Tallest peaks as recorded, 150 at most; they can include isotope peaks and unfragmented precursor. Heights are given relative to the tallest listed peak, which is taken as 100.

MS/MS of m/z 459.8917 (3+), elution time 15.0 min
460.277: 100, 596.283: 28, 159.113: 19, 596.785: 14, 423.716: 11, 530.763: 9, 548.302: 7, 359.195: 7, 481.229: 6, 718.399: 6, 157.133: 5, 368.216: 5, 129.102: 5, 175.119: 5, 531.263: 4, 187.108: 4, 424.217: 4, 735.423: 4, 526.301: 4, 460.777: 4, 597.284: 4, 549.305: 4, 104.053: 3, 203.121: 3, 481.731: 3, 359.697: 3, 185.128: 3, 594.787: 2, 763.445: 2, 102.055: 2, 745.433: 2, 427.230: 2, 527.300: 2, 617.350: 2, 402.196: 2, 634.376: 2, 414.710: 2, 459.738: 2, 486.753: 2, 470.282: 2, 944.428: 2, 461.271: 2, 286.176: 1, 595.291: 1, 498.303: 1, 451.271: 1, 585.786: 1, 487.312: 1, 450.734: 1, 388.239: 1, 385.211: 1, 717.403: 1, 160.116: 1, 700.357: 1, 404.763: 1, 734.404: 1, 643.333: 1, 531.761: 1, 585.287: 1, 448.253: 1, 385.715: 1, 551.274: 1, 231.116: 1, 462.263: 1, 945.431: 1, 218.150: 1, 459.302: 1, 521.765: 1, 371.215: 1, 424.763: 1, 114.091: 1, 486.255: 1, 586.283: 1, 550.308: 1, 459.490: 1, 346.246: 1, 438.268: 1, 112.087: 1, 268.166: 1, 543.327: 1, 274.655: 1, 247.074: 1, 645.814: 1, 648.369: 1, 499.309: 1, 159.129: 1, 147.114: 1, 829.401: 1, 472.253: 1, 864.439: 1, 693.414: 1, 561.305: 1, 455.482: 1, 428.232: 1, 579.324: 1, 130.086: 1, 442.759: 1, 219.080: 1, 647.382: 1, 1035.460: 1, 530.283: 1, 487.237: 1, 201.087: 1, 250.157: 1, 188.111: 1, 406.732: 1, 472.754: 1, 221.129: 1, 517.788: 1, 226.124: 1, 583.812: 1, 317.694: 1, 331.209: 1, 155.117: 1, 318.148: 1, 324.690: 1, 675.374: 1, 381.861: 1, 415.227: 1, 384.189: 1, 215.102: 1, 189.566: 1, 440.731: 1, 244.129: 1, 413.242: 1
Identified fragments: 175.119 y1; 462.263 y3; 359.195 y6^2; 423.716 y7^2; 481.229 y8^2; 530.763 y9^2; 596.283 y10^2; 645.814 y11^2; 187.108 b2; 318.148 b3; 643.333 y5-NH3; 700.357 y6-NH3; 829.401 y7-NH3; 414.710 y7-H2O^2; 944.428 y8-NH3; 159.113 a2; 203.121 internal VM-CO; 215.102 internal VD; 231.116 internal VM; 102.055 imm. E; 104.053 imm. M; 112.087 imm. R-NH3; 160.116 a2 M+1; 188.111 b2 M+1; 359.697 y6^2 M+1; 424.217 y7^2 M+1; 481.731 y8^2 M+1; 531.263 y9^2 M+1; 531.761 y9^2 M+2; 596.785 y10^2 M+1; 597.284 y10^2 M+2; 945.431 y8-NH3 M+1
What it could be:
- SVMVDEGPTMRR, 0.99
Modified residues: none; Molecular formula: C55H96N18O19S2; Mass error: -0.6 ppm; Matched intensity: 39%; Bonds covered: 8 of 11; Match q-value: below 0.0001; From protein: Large ribosomal subunit protein uL22 (rplV, B2UMT4); Residues: 73-84; Taxon: Akkermansia muciniphila; Precursor neutral mass: 1376.653 Da
Probably co-isolated: AITFVGRR (2+, m/z 460.28): 185.128 b2; 286.176 b3; 388.239 y3; 487.312 y4; 634.376 y5; 735.423 y6; 745.433 b7

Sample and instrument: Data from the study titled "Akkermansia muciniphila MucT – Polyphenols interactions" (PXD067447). The sample originates from Akkermansia muciniphila ATCC BAA-835. Sample conditions: strain: MucT (ATCC BAA-835); material: cells; medium: basal medium; treatment: vehicle control; time: 21 h. The proteins were cleaved with trypsin. Which instrument and fragmentation? Orbitrap Exploris 480 and HCD.